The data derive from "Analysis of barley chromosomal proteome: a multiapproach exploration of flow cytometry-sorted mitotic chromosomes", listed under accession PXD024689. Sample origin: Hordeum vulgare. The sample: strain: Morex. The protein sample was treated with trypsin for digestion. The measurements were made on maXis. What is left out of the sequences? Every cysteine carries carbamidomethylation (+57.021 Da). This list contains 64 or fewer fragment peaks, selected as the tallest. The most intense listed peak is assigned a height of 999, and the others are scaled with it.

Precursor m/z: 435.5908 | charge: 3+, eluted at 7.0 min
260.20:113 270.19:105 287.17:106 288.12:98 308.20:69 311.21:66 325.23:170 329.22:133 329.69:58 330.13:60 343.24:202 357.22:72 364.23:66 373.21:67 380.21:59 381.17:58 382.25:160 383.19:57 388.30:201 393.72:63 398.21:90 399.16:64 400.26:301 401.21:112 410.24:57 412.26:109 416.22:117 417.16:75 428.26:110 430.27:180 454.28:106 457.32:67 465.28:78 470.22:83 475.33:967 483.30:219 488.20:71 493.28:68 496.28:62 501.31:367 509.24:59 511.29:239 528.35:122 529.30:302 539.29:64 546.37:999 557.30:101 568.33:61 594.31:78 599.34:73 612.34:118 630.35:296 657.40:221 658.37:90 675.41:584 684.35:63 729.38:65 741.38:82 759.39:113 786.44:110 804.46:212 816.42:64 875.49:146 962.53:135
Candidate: TKLSAEEASKIK - very high, 99%
Mods: none
Monoisotopic mass: 1303.7347 Da
Intensity explained: 74%
Cleavages seen: 8 of 11
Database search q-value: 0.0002
Source protein: Predicted protein (F2D4A4)
Protein positions: 363-374
Observed mass: 1303.751 Da
Order taken from the database: T1-L3, I11-K12
Explained peaks:
546.37  y5
475.33  y4
675.41  y6
501.31  b5
529.30  y10-H2O^2
400.26  int(KLSA)
630.35  b6
657.40  y6-H2O
483.30  b5-H2O
804.46  y7
343.24  b3
388.30  y3
430.27  b4
325.23  b3-H2O
875.49  y8
962.53  y9
329.22  int(KLS)
528.35  y5-H2O
612.34  b6-H2O
416.22  int(EASK)
759.39  b7
260.20  y2
401.21  int(LSAE)
786.44  y7-H2O
412.26  b4-H2O
287.17  int(ASK)
288.12  int(SAE)
417.16  int(SAEE)
457.32  y4-H2O
311.21  int(KLS-H2O)
393.72  y7-H2O^2
330.13  int(AEE)
380.21  b7^2